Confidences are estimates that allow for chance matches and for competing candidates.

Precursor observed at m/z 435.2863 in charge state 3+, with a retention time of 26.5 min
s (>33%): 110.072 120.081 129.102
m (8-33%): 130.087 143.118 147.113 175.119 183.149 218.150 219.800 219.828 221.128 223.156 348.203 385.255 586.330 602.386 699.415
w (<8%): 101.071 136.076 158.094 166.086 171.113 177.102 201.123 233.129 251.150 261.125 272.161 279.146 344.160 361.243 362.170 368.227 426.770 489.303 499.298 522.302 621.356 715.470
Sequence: LKPIHILSALAK, probability 0.99
Modified residues: none
Molecular formula: C62H110N16O14
Precursor mass error: -1.3 ppm
Explained intensity: 45%
Bonds covered: 6 of 11
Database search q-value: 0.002
Protein: Heat shock protein 101 (PF3D7_1116800, Q8IIJ8)
Species: Plasmodium falciparum
Measured neutral mass: 1302.837 Da
Order not fixed by the main ion series: L1-I4, S8-L10
What each peak is:
129.102  y1-H2O+
110.072  H immonium
147.113  y1+
130.087  y1-NH3+
218.150  y2+
602.386  y6+
348.203  internal PIH
426.770  y8++
715.470  y7+
201.123  y2-NH3+
489.303  y5+
272.161  internal LSA

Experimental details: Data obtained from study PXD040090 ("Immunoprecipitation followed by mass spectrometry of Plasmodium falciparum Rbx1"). Sample source (organism): Plasmodium falciparum 3D7. Interaction partners of the Plasmodium falciparum RING-box protein Rbx1 were identified by Myc-Trap immunoprecipitation from parasites episomally expressing myc-tagged PfRbx1. Wild type D10 parasites processed the same way served as the control, with three experiments each. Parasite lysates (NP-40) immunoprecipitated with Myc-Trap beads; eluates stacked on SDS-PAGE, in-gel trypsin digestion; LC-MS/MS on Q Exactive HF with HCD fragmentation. Sample details: genotype: episomal PfRbx1-myc expression; treatment: Myc-Trap immunoprecipitation; extract: anti-Myc immunoprecipitate eluate. Protein cleavage by trypsin. Peptides were fragmented with HCD and the spectra were recorded on Q Exactive HF.